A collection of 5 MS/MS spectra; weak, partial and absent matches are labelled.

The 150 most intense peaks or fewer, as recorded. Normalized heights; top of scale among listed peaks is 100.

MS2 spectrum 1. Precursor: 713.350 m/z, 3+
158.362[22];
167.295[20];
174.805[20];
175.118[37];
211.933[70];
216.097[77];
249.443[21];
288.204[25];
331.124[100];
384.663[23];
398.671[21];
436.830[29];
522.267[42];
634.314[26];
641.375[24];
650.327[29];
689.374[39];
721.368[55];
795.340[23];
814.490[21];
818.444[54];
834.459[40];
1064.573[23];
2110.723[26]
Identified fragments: 175.118: y1 | 288.204: y2 | 522.267: y4 | 650.327: y5 | 721.368: y6 | 834.459: y7 | 216.097: b2 | 331.124: b3
Ranked matches:
1. TNDVAGDGTTTATVLAQAM(diox)IR (long shot)

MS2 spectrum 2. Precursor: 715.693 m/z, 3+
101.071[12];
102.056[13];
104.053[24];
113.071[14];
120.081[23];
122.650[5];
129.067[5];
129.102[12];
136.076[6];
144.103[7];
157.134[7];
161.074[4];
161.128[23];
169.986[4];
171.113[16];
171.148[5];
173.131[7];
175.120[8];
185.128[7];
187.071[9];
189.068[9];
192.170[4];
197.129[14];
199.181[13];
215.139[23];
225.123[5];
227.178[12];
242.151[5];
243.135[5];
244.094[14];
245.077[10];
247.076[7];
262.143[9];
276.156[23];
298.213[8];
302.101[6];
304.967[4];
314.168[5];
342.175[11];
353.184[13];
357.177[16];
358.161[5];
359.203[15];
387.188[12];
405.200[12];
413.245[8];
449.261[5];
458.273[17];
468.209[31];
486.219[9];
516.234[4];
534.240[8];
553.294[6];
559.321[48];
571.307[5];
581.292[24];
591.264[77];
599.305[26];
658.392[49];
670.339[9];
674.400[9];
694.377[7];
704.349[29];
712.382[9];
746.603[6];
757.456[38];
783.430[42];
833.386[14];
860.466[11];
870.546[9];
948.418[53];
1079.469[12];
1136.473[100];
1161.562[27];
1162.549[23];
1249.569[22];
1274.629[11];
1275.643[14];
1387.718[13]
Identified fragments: nothing assigned
Ranked matches: no reliable match

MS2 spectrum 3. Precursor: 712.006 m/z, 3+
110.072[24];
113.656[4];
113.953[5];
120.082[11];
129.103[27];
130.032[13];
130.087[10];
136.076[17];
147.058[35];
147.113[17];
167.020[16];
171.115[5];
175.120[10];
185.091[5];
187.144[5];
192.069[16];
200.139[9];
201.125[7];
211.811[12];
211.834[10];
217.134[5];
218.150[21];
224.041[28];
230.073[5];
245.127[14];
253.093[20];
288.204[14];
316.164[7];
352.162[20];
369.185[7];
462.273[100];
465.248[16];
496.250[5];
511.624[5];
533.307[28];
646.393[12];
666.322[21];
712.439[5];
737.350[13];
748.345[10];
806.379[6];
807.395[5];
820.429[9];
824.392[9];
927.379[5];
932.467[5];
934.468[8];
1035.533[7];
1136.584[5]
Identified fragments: 147.113: y1 | 218.150: y2 | 462.273: y4 | 533.307: y5 | 646.393: y6 | 1035.533: y9 | 1136.584: y10 | 253.093: b2 | 352.162: b3 | 465.248: b4 | 666.322: b6 | 369.185: b7++ | 824.392: b8 | 129.103: y1-H2O | 130.087: y1-NH3 | 200.139: y2-H2O | 201.125: y2-NH3 | 932.467: y17-H2O++ | 806.379: b8-H2O | 217.134: int PF-CO | 245.127: int PF | 316.164: int APF | 110.072: immonium H | 120.082: immonium F
Ranked matches:
1. HDVISNASC[+71.0371]TTNC[+71.0371]LAPFAK (very likely)

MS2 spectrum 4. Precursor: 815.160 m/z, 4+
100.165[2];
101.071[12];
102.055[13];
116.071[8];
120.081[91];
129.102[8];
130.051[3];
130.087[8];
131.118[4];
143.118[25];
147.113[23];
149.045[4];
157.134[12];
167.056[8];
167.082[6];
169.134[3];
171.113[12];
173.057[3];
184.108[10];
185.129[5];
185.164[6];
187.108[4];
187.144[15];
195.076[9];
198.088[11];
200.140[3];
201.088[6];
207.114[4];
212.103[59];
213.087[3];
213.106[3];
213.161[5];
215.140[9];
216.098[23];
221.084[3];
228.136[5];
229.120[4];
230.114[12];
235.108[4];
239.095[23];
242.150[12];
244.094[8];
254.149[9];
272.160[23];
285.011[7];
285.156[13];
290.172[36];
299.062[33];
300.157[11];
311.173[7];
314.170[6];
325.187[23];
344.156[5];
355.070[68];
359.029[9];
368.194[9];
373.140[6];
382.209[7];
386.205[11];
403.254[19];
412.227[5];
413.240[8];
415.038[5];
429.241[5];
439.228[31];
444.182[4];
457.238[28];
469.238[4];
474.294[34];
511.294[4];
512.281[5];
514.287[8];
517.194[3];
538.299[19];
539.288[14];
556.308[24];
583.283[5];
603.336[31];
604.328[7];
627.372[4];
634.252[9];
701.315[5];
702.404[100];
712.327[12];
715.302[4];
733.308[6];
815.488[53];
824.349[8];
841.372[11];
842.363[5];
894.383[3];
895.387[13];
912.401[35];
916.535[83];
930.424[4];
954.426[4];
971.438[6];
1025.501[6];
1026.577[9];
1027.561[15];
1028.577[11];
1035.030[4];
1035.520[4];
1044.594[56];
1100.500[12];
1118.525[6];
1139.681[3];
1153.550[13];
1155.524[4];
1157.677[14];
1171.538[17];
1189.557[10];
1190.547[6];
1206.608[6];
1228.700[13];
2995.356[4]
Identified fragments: 147.113: y1 | 290.172: y2 | 403.254: y3 | 474.294: y4 | 603.336: y5 | 702.404: y6 | 916.535: y8 | 1044.594: y9 | 1157.677: y10 | 1228.700: y11 | 1035.030: y19++ | 171.113: b2 | 285.156: b3 | 386.205: b4 | 457.238: b5 | 556.308: b6 | 971.438: b11 | 1118.525: b12 | 1189.557: b13 | 129.102: y1-H2O | 130.087: y1-NH3 | 272.160: y2-H2O | 1026.577: y9-H2O | 1027.561: y9-NH3 | 514.287: y9-NH3++ | 1139.681: y10-H2O | 368.194: b4-H2O | 439.228: b5-H2O | 538.299: b6-H2O | 539.288: b6-NH3 | 954.426: b11-NH3 | 1100.500: b12-H2O | 1171.538: b13-H2O | 143.118: a2 | 157.134: int AL-CO | 173.057: int GD | 184.108: int PN-CO | 185.129: int AL | 185.164: int IV-CO | 187.144: int TI-CO | 198.088: int NT-H2O | 200.140: int LN-CO | 201.088: int EA | 212.103: int PN | 213.161: int IV | 215.140: int TI | 216.098: int NT | 228.136: int LN | 229.120: int VE | 230.114: int QT | 242.150: int LQ | 244.094: int NE | 300.157: int VEA | 314.170: int EAL | 325.187: int PNL | 382.209: int PNLG | 413.240: int IVEA | 469.238: int PNLGS | 583.283: int PNLGSN | 101.071: immonium Q | 102.055: immonium E | 120.081: immonium F | 213.106: int PN iso1
Ranked matches:
1. GLNTAVGDEGGFAPNLGSNEEALQTIVEAIE(me)K (very likely)
Backbone bonds with an ion: 18 of 31 | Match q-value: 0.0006 | Stretches of unproven order: G1-L2, G7-G11, P14-E21, T25-I26

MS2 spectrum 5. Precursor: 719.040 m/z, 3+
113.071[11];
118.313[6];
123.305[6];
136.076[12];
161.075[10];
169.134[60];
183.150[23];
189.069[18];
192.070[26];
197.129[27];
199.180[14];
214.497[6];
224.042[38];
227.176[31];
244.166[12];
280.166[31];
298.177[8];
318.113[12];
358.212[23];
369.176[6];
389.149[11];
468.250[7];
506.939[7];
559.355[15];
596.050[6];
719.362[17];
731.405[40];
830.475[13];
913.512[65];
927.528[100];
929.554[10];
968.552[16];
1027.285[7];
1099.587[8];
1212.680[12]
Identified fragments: 559.355: y5 | 731.405: y7 | 830.475: y8 | 927.528: y9 | 189.069: b2 | 318.113: b3 | 389.149: b4 | 161.075: a2 | 280.166: int PIS-H2O | 298.177: int PIS | 369.176: int PVGD
Ranked matches:
1. GMEAVDTGAPISVPVGDVTLGR(me) (long shot)
2. GMEAVDTGAPISVPVGD(me)VTLGR (long shot)

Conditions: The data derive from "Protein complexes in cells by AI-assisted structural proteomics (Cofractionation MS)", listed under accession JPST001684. The sample derives from Bacillus subtilis subsp. subtilis str. 168. The proteins had been digested by trypsin. Instrument used: Q Exactive.